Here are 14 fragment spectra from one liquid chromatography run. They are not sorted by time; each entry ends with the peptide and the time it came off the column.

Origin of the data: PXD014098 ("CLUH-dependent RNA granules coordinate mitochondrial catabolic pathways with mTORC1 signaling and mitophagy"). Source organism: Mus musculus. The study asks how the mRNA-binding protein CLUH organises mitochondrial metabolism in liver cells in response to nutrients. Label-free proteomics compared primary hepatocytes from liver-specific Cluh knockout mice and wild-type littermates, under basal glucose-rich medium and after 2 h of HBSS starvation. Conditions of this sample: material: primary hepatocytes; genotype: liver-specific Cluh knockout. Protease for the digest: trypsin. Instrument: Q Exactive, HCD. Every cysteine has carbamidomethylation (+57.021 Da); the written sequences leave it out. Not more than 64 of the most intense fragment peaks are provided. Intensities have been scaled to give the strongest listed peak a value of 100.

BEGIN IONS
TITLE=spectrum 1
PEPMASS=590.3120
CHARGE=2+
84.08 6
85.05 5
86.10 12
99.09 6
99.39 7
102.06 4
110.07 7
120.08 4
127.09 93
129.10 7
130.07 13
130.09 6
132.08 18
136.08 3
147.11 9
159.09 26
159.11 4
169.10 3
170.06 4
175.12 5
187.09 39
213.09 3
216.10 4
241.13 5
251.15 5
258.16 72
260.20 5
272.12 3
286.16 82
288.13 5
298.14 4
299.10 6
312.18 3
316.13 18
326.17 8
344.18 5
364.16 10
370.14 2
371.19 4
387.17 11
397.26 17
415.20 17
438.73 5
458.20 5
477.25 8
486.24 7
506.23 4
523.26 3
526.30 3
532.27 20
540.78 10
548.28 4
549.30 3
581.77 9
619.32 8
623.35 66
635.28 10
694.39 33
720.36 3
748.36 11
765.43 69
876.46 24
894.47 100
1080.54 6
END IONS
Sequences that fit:
1) VWEAAPEHIK (prob. 99%)
Fragment assignments: [(147.11, "y1"), (260.20, "y2"), (397.26, "y3"), (526.30, "y4"), (623.35, "y5"), (312.18, "y5++"), (694.39, "y6"), (765.43, "y7"), (894.47, "y8"), (1080.54, "y9"), (540.78, "y9++"), (286.16, "b2"), (415.20, "b3"), (486.24, "b4"), (129.10, "y1-H2O"), (130.09, "y1-NH3"), (876.46, "y8-H2O"), (438.73, "y8-H2O++"), (532.27, "y9-NH3++"), (258.16, "a2"), (169.10, "internal AP"), (251.15, "internal HI"), (272.12, "internal EAA"), (288.13, "internal WE-CO"), (298.14, "internal APE"), (316.13, "internal WE"), (364.16, "internal PEH"), (387.17, "internal WEA"), (458.20, "internal WEAA"), (477.25, "internal PEHI"), (84.08, "imm. K-NH3"), (86.10, "imm. L/I"), (102.06, "imm. E"), (110.07, "imm. H"), (159.09, "imm. W")]
Retention time: 59.9 min

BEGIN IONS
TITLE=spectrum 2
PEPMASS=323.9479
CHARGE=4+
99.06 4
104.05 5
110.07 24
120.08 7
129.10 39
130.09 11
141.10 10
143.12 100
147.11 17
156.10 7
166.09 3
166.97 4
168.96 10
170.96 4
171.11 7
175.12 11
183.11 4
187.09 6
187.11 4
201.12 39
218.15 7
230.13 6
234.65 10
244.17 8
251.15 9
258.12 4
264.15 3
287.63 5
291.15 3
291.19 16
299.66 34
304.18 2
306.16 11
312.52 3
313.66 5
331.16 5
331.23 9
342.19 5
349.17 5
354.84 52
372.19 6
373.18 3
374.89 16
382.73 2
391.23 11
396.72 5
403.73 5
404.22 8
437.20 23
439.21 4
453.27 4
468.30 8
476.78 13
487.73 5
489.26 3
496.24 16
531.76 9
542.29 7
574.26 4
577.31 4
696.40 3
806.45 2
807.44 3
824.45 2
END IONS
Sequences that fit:
1) GLGIKQDIHLAK (prob. 99%)
Fragment assignments: [(147.11, "y1"), (218.15, "y2"), (331.23, "y3"), (468.30, "y4"), (234.65, "y4++"), (291.19, "y5++"), (696.40, "y6"), (476.78, "y8++"), (374.89, "y10+++"), (171.11, "b2"), (129.10, "y1-H2O"), (130.09, "y1-NH3"), (201.12, "y2-NH3"), (806.45, "y7-H2O"), (807.44, "y7-NH3"), (403.73, "y7-H2O++"), (404.22, "y7-NH3++"), (143.12, "a2"), (251.15, "internal IH"), (372.19, "internal KQD"), (110.07, "imm. H")]
Retention time: 73.6 min

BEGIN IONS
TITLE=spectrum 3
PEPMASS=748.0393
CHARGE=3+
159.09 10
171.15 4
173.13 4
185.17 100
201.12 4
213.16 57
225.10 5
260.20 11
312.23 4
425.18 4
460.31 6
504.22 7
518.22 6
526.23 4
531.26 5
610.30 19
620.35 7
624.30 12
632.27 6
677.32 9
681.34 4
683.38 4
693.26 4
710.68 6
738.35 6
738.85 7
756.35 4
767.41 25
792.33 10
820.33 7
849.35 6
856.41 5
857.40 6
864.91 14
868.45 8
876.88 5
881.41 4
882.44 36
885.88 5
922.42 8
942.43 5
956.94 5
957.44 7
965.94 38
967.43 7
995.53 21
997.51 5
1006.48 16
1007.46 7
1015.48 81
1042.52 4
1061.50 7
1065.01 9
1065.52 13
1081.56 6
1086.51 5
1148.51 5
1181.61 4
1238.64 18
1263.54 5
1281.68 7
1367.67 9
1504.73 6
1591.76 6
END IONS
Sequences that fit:
1) LVVSDHSHEGWLDFCSLIK (prob. 99%)
Fragment assignments: [(260.20, "y2"), (460.31, "y4"), (620.35, "y5"), (767.41, "y6"), (882.44, "y7"), (995.53, "y8"), (1181.61, "y9"), (1238.64, "y10"), (1367.67, "y11"), (1504.73, "y12"), (1591.76, "y13"), (864.91, "y14++"), (922.42, "y15++"), (965.94, "y16++"), (1015.48, "y17++"), (677.32, "y17+++"), (1065.01, "y18++"), (213.16, "b2"), (312.23, "b3"), (1061.50, "b10"), (531.26, "b10++"), (624.30, "b11++"), (738.35, "b13++"), (856.41, "y14-NH3++"), (956.94, "y16-H2O++"), (957.44, "y16-NH3++"), (1006.48, "y17-H2O++"), (185.17, "a2"), (173.13, "internal SL-CO"), (201.12, "internal SL"), (225.10, "internal HS"), (159.09, "imm. W"), (738.85, "b13++ M+1"), (1065.52, "y18++ M+1")]
Retention time: 169.7 min

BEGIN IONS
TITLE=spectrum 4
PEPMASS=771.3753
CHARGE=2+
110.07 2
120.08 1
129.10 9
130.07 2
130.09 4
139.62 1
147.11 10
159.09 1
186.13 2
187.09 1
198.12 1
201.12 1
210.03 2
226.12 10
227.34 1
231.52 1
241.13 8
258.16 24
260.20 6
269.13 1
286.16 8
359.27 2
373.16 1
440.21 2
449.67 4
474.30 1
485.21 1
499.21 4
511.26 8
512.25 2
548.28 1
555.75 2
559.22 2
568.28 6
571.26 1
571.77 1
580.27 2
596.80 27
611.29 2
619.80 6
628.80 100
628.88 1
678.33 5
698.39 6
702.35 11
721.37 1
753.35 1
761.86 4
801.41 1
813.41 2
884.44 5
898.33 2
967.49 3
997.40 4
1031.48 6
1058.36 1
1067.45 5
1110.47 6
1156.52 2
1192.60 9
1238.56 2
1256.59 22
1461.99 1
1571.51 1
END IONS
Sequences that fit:
1) WVPQM[Oxidation]ADHSDVLK (prob. 99%)
Fragment assignments: [(147.11, "y1"), (260.20, "y2"), (359.27, "y3"), (474.30, "y4"), (698.39, "y6"), (813.41, "y7"), (884.44, "y8"), (1031.48, "y9"), (580.27, "y10++"), (1256.59, "y11"), (628.80, "y11++"), (678.33, "y12++"), (286.16, "b2"), (511.26, "b4"), (129.10, "y1-H2O"), (130.09, "y1-NH3"), (967.49, "y9-CH4SO"), (548.28, "y10-CH4SO++"), (571.26, "y10-H2O++"), (571.77, "y10-NH3++"), (1192.60, "y11-CH4SO"), (596.80, "y11-CH4SO++"), (619.80, "y11-H2O++"), (258.16, "a2"), (198.12, "internal PQ-CO"), (226.12, "internal PQ"), (559.22, "internal PQM[Oxidation]AD"), (110.07, "imm. H"), (159.09, "imm. W")]
Retention time: 76.3 min

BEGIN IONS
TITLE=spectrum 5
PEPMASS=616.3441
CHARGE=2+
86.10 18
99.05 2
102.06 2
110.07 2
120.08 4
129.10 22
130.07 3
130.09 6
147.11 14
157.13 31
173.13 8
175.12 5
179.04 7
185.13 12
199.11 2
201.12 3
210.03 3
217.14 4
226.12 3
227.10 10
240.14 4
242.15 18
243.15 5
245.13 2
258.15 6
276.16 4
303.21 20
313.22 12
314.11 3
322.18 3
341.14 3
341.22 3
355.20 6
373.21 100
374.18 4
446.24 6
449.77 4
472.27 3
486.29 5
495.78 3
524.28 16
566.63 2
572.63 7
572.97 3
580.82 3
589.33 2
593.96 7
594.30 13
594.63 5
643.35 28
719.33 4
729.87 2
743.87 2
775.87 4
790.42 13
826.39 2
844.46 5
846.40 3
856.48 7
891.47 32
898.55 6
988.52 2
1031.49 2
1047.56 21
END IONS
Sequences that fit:
1) AIGVTFPQDKR (prob. 99%)
Fragment assignments: [(175.12, "y1"), (303.21, "y2"), (643.35, "y5"), (322.18, "y5++"), (790.42, "y6"), (891.47, "y7"), (446.24, "y7++"), (495.78, "y8++"), (1047.56, "y9"), (524.28, "y9++"), (580.82, "y10++"), (185.13, "b2"), (242.15, "b3"), (341.22, "b4"), (589.33, "b6"), (157.13, "a2"), (313.22, "a4"), (173.13, "internal VT-CO"), (201.12, "internal VT"), (226.12, "internal PQ"), (240.14, "internal GVT-H2O"), (258.15, "internal GVT"), (341.14, "internal PQD"), (86.10, "imm. L/I"), (120.08, "imm. F")]
Retention time: 73.8 min

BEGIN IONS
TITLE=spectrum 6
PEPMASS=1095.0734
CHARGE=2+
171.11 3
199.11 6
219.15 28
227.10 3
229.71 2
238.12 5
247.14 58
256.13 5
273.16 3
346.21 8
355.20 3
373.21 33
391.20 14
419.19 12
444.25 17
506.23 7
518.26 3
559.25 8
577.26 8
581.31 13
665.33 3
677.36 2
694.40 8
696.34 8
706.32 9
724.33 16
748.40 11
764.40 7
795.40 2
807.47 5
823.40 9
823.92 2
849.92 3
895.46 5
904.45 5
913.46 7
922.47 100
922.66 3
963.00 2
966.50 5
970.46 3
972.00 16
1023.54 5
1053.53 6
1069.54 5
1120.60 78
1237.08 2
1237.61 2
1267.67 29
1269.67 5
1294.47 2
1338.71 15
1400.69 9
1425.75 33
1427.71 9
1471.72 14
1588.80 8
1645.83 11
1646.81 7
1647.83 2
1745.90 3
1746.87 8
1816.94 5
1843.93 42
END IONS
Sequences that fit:
1) VFVPTGYSAFPSEILHAPEK (prob. 99%)
Fragment assignments: [(373.21, "y3"), (444.25, "y4"), (581.31, "y5"), (694.40, "y6"), (807.47, "y7"), (1023.54, "y9"), (1120.60, "y10"), (1267.67, "y11"), (1338.71, "y12"), (1425.75, "y13"), (1588.80, "y14"), (1645.83, "y15"), (1746.87, "y16"), (1843.93, "y17"), (972.00, "y18++"), (247.14, "b2"), (346.21, "b3"), (764.40, "b7"), (922.47, "b9"), (1069.54, "b10"), (1745.90, "b16"), (1816.94, "b17"), (355.20, "y3-H2O"), (677.36, "y6-NH3"), (913.46, "y17-H2O++"), (963.00, "y18-H2O++"), (904.45, "b9-H2O"), (219.15, "a2"), (171.11, "internal PT-CO"), (199.11, "internal PT"), (227.10, "internal PE"), (238.12, "internal PTG-H2O"), (256.13, "internal PTG"), (419.19, "internal PTGY"), (506.23, "internal PTGYS"), (577.26, "internal PTGYSA")]
Retention time: 170.3 min

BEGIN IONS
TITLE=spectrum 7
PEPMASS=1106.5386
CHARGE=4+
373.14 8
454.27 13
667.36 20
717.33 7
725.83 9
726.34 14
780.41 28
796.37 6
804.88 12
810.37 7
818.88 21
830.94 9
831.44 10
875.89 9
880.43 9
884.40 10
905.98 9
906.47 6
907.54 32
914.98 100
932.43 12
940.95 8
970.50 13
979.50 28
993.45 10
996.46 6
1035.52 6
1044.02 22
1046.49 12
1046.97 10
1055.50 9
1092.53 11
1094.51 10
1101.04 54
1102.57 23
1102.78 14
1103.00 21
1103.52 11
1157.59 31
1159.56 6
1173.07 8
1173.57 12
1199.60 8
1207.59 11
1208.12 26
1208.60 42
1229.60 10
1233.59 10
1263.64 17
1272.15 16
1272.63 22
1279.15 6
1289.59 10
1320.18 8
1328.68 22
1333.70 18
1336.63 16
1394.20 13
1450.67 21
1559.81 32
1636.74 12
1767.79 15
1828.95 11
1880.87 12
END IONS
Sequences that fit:
1) YQGPRDFETLENWMLQTLNEEPATPEPEAEPPRAPELK (prob. 99%)
Fragment assignments: [(907.54, "y8"), (454.27, "y8++"), (1333.70, "y12"), (667.36, "y12++"), (1559.81, "y14"), (780.41, "y14++"), (830.94, "y15++"), (1828.95, "y17"), (914.98, "y17++"), (979.50, "y18++"), (1044.02, "y19++"), (1101.04, "y20++"), (1157.59, "y21++"), (1208.12, "y22++"), (1272.15, "y23++"), (1328.68, "y24++"), (1394.20, "y25++"), (717.33, "b6"), (993.45, "b8"), (1094.51, "b9"), (1207.59, "b10"), (1336.63, "b11"), (1450.67, "b12"), (725.83, "b12++"), (1636.74, "b13"), (818.88, "b13++"), (1767.79, "b14"), (884.40, "b14++"), (1880.87, "b15"), (940.95, "b15++"), (1055.50, "b17++"), (1233.59, "b20++"), (1289.59, "b33+++"), (905.98, "y17-H2O++"), (906.47, "y17-NH3++"), (970.50, "y18-H2O++"), (1035.52, "y19-NH3++"), (1092.53, "y20-NH3++"), (1199.60, "y22-NH3++"), (1263.64, "y23-NH3++"), (1320.18, "y24-NH3++"), (810.37, "b13-NH3++"), (875.89, "b14-NH3++"), (932.43, "b15-NH3++"), (996.46, "b16-NH3++"), (1046.49, "b17-H2O++"), (1046.97, "b17-NH3++"), (1103.52, "b18-NH3++"), (373.14, "internal NEE"), (726.34, "b12++ M+1"), (831.44, "y15++ M+1")]
Retention time: 221.8 min

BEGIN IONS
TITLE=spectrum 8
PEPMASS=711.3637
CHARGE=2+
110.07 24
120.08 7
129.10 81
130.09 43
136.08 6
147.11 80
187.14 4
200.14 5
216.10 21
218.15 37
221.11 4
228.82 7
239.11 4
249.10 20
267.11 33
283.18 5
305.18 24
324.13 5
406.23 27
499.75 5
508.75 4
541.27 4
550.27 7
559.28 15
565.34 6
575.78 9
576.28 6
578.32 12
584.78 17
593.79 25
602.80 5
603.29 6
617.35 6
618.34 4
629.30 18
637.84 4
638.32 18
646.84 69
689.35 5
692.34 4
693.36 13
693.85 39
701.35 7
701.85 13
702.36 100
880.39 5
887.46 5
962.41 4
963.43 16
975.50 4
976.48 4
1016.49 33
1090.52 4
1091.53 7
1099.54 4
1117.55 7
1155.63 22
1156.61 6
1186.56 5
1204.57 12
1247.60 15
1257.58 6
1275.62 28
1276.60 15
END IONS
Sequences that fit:
1) EHGIRFFETSAK (prob. 99%)
Fragment assignments: [(147.11, "y1"), (218.15, "y2"), (305.18, "y3"), (406.23, "y4"), (1155.63, "y10"), (578.32, "y10++"), (646.84, "y11++"), (267.11, "b2"), (324.13, "b3"), (887.46, "b7"), (1016.49, "b8"), (508.75, "b8++"), (1117.55, "b9"), (559.28, "b9++"), (1204.57, "b10"), (602.80, "b10++"), (1275.62, "b11"), (129.10, "y1-H2O"), (130.09, "y1-NH3"), (200.14, "y2-H2O"), (637.84, "y11-H2O++"), (249.10, "b2-H2O"), (499.75, "b8-H2O++"), (1099.54, "b9-H2O"), (550.27, "b9-H2O++"), (1186.56, "b10-H2O"), (593.79, "b10-H2O++"), (629.30, "b11-H2O++"), (239.11, "a2"), (702.36, "prec-H2O++"), (110.07, "imm. H"), (120.08, "imm. F")]
Retention time: 70.9 min

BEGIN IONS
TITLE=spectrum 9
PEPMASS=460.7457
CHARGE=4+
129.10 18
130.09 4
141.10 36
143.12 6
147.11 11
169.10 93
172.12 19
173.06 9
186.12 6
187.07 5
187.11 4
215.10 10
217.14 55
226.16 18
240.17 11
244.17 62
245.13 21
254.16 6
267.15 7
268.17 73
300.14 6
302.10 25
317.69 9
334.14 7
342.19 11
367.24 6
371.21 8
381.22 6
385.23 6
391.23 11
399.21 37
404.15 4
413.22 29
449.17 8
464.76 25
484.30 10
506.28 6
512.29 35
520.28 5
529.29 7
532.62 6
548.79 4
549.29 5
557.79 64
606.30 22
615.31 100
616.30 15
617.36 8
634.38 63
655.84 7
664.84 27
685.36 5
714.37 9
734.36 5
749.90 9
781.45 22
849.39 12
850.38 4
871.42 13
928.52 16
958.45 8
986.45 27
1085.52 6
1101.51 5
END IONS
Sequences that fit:
1) MIPAVVDGEFFPRHPK (prob. 99%)
Fragment assignments: [(147.11, "y1"), (244.17, "y2"), (634.38, "y5"), (317.69, "y5++"), (781.45, "y6"), (391.23, "y6++"), (928.52, "y7"), (464.76, "y7++"), (529.29, "y8++"), (557.79, "y9++"), (615.31, "y10++"), (664.84, "y11++"), (714.37, "y12++"), (749.90, "y13++"), (532.62, "y14+++"), (245.13, "b2"), (342.19, "b3"), (413.22, "b4"), (512.29, "b5"), (129.10, "y1-H2O"), (130.09, "y1-NH3"), (226.16, "y2-H2O"), (617.36, "y5-NH3"), (520.28, "y8-H2O++"), (548.79, "y9-H2O++"), (606.30, "y10-H2O++"), (655.84, "y11-H2O++"), (217.14, "a2"), (385.23, "a4"), (484.30, "a5"), (141.10, "internal PA-CO"), (169.10, "internal PA"), (173.06, "internal DG"), (187.07, "internal GE"), (187.11, "internal VD-CO"), (215.10, "internal VD"), (254.16, "internal PR"), (268.17, "internal PAV"), (302.10, "internal DGE"), (334.14, "internal GEF"), (367.24, "internal PAVV"), (449.17, "internal DGEF"), (549.29, "y9-H2O++ M+1")]
Retention time: 129.0 min

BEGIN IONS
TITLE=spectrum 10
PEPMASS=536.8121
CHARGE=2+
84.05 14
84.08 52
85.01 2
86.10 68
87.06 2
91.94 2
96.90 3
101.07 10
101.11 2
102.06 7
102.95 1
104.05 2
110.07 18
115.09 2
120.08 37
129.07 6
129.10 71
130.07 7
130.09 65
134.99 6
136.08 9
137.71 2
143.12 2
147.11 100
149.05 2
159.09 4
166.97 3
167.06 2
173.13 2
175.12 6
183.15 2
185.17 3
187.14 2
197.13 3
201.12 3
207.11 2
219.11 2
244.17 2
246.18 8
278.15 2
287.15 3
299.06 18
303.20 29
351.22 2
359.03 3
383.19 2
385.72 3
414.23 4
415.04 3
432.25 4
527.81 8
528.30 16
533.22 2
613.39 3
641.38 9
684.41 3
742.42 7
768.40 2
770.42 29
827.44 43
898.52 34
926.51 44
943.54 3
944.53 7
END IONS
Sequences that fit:
1) [Gln->pyro-Glu]-QLFRIEGVK (prob. 99%)
Fragment assignments: [(147.11, "y1"), (246.18, "y2"), (303.20, "y3"), (432.25, "y4"), (351.22, "y6++"), (528.30, "b4"), (641.38, "b5"), (770.42, "b6"), (385.72, "b6++"), (827.44, "b7"), (414.23, "b7++"), (926.51, "b8"), (129.10, "y1-H2O"), (130.09, "y1-NH3"), (684.41, "y6-NH3"), (207.11, "b2-H2O"), (84.05, "a1"), (197.13, "a2"), (898.52, "a8"), (527.81, "prec-H2O++"), (84.08, "imm. K-NH3"), (86.10, "imm. L/I"), (101.07, "imm. Q"), (101.11, "imm. K"), (102.06, "imm. E"), (120.08, "imm. F")]
Retention time: 135.0 min

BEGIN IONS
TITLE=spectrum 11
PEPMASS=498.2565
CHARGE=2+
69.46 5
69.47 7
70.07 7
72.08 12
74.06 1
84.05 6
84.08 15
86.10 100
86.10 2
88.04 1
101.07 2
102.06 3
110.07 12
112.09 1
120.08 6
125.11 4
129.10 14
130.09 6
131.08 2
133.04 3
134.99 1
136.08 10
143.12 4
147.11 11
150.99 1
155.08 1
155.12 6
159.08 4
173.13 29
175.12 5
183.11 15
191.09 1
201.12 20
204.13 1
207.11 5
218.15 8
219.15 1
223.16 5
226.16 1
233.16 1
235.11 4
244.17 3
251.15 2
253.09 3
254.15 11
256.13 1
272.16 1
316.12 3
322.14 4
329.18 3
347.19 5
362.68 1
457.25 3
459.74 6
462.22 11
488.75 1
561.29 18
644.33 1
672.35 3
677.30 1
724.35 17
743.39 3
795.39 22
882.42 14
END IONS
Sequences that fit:
1) LSAYVDEAK (prob. 99%)
Fragment assignments: [(147.11, "y1"), (218.15, "y2"), (347.19, "y3"), (462.22, "y4"), (561.29, "y5"), (724.35, "y6"), (362.68, "y6++"), (795.39, "y7"), (882.42, "y8"), (201.12, "b2"), (272.16, "b3"), (129.10, "y1-H2O"), (130.09, "y1-NH3"), (329.18, "y3-H2O"), (183.11, "b2-H2O"), (254.15, "b3-H2O"), (173.13, "a2"), (244.17, "a3"), (131.08, "internal SA-CO"), (159.08, "internal SA"), (207.11, "internal AY-CO"), (235.11, "internal AY"), (316.12, "internal DEA"), (322.14, "internal SAY"), (72.08, "imm. V"), (84.05, "imm. E-H2O"), (84.08, "imm. K-NH3"), (86.10, "imm. L/I"), (88.04, "imm. D"), (102.06, "imm. E"), (136.08, "imm. Y")]
Retention time: 49.6 min

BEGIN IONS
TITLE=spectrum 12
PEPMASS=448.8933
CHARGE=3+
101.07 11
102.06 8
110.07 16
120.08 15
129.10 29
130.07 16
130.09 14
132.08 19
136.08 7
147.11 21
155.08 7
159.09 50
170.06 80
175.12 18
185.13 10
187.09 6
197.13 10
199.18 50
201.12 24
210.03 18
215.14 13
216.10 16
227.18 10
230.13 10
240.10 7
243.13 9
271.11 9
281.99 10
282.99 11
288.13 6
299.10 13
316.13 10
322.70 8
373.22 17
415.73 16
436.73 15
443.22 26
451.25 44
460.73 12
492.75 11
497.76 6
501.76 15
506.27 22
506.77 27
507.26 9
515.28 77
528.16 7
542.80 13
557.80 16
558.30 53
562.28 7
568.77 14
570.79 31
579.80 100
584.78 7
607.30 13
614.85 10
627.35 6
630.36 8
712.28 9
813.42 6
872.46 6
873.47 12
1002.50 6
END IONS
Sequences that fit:
1) WEQAGEAERLR (prob. 99%)
Fragment assignments: [(175.12, "y1"), (322.70, "y5++"), (415.73, "y7++"), (451.25, "y8++"), (515.28, "y9++"), (579.80, "y10++"), (316.13, "b2"), (627.35, "y5-NH3"), (813.42, "y7-NH3"), (506.27, "y9-H2O++"), (506.77, "y9-NH3++"), (570.79, "y10-H2O++"), (288.13, "a2"), (443.22, "prec-NH3+++"), (101.07, "imm. Q"), (102.06, "imm. E"), (159.09, "imm. W")]
Retention time: 51.1 min

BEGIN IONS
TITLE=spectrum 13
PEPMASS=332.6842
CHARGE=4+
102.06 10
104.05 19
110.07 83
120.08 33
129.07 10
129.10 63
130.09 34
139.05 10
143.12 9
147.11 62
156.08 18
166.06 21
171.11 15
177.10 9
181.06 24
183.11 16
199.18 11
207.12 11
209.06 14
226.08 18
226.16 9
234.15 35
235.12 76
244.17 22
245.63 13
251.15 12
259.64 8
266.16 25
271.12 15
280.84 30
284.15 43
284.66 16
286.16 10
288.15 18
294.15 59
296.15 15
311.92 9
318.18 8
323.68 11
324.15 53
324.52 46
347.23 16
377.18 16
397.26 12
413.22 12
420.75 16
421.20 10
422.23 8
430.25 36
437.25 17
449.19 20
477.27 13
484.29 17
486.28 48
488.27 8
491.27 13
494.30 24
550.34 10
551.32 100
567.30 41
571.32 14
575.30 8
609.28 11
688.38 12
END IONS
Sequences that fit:
1) ENIMRLSSLHK (prob. 99%)
Fragment assignments: [(147.11, "y1"), (397.26, "y3"), (484.29, "y4"), (571.32, "y5"), (286.16, "y5++"), (420.75, "y7++"), (280.84, "y7+++"), (486.28, "y8++"), (324.52, "y8+++"), (129.10, "y1-H2O"), (130.09, "y1-NH3"), (266.16, "y2-H2O"), (477.27, "y8-H2O++"), (226.08, "b2-H2O"), (102.06, "a1"), (488.27, "internal MRLS"), (104.05, "imm. M"), (110.07, "imm. H")]
Retention time: 69.4 min

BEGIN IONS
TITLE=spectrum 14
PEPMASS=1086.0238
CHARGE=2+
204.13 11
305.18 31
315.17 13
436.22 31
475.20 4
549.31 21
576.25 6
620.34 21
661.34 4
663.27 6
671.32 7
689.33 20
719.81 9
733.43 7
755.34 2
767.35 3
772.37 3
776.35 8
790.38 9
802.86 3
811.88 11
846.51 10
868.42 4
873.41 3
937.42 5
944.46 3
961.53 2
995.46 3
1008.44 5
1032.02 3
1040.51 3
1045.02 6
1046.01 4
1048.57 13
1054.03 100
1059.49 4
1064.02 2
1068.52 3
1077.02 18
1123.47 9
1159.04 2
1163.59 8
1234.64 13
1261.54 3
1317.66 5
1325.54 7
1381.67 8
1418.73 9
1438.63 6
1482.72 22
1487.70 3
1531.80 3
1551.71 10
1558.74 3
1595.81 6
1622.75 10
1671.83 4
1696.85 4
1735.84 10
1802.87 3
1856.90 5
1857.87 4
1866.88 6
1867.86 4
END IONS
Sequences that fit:
1) KADCTITM[Oxidation]ADSDLLALMTGK (prob. 99%)
Fragment assignments: [(204.13, "y2"), (305.18, "y3"), (436.22, "y4"), (549.31, "y5"), (620.34, "y6"), (733.43, "y7"), (846.51, "y8"), (961.53, "y9"), (1048.57, "y10"), (1163.59, "y11"), (1234.64, "y12"), (1381.67, "y13"), (1482.72, "y14"), (1595.81, "y15"), (1696.85, "y16"), (1856.90, "y17"), (315.17, "b3"), (475.20, "b4"), (576.25, "b5"), (689.33, "b6"), (790.38, "b7"), (937.42, "b8"), (1008.44, "b9"), (1123.47, "b10"), (1325.54, "b12"), (663.27, "b12++"), (1438.63, "b13"), (719.81, "b13++"), (1551.71, "b14"), (776.35, "b14++"), (1622.75, "b15"), (811.88, "b15++"), (1735.84, "b16"), (868.42, "b16++"), (1866.88, "b17"), (1418.73, "y14-CH4SO"), (1531.80, "y15-CH4SO"), (671.32, "b6-H2O"), (772.37, "b7-H2O"), (873.41, "b8-CH4SO"), (1261.54, "b12-CH4SO"), (1487.70, "b14-CH4SO"), (767.35, "b14-H2O++"), (1558.74, "b15-CH4SO"), (802.86, "b15-H2O++"), (1671.83, "b16-CH4SO"), (1802.87, "b17-CH4SO"), (661.34, "a6"), (1054.03, "prec-CH4SO++"), (1077.02, "prec-H2O++")]
Retention time: 180.4 min